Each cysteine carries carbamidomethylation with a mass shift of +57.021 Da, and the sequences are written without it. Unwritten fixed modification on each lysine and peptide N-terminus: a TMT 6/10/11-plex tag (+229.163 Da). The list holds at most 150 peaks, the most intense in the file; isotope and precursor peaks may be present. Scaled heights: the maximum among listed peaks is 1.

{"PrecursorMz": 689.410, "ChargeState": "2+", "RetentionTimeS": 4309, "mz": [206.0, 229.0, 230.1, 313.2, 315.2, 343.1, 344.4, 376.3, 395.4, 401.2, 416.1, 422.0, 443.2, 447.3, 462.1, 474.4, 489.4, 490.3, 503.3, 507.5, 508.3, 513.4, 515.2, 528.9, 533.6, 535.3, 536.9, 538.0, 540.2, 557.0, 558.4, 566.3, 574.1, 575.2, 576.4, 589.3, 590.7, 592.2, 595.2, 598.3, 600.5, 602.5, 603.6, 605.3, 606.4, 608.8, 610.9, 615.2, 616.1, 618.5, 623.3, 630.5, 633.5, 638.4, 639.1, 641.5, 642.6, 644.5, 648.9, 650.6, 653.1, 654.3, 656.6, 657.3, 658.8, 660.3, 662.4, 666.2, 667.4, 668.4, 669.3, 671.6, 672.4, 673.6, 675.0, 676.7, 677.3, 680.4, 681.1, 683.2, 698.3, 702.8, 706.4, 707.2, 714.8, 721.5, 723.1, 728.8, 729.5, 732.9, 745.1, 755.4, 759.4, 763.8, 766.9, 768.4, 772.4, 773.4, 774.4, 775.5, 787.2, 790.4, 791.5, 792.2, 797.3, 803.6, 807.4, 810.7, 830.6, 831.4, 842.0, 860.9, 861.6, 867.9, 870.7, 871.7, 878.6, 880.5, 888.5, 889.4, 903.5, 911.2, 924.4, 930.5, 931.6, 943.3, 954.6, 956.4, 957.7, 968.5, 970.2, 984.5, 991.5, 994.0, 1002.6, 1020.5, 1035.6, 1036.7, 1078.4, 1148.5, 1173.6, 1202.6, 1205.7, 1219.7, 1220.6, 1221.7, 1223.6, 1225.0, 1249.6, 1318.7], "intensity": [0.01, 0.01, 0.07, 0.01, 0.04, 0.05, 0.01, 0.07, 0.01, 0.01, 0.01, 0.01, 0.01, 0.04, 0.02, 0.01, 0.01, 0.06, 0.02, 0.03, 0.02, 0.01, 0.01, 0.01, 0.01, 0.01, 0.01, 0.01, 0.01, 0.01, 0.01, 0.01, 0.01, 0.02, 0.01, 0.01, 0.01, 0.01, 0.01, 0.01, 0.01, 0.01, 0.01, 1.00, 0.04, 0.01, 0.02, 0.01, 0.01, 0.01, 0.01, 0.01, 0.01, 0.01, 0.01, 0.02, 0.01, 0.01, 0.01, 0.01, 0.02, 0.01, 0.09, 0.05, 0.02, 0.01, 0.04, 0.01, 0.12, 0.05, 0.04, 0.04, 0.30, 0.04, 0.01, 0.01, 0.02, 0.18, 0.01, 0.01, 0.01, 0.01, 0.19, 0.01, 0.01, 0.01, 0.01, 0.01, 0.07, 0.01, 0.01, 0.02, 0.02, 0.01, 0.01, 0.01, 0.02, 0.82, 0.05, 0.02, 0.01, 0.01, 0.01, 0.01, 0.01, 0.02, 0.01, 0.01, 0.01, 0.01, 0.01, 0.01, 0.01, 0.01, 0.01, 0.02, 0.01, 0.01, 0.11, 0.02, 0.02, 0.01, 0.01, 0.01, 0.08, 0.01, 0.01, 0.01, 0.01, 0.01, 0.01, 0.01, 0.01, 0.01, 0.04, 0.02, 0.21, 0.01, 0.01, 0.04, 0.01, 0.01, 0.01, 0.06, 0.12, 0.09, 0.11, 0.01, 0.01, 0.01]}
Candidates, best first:
1. LFDTPQAK | firm, 99%
Backbone bonds with an ion: 7 of 7; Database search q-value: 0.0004; Protein: TLC domain-containing protein 3A (TLCD3A, Q8TBR7); Position in protein: 247-254; Organism: Homo sapiens
Explained peaks:
a1 315.2
b1 343.1
y1 376.3
y2 447.3
b2 490.3
y3 575.2
y3+i 576.4
b3 605.3
b3+i 606.4
y4 672.4
y4+i 673.6
precursor-H2O(2+) 680.4
b4 706.4
y5-H2O 755.4
y5 773.4
y5+i 774.4
b5 803.6
y6 888.5
y6+i 889.4
b6 931.6
b7 1002.6
y7 1035.6
y7+i 1036.7

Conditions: This one is from Homo sapiens. Experimental condition: fraction: 17. Digested with trypsin. Peptides were fragmented with CID and the spectra were recorded on Orbitrap Fusion Lumos. MS2 resolution: low (0.5 m/z tolerance).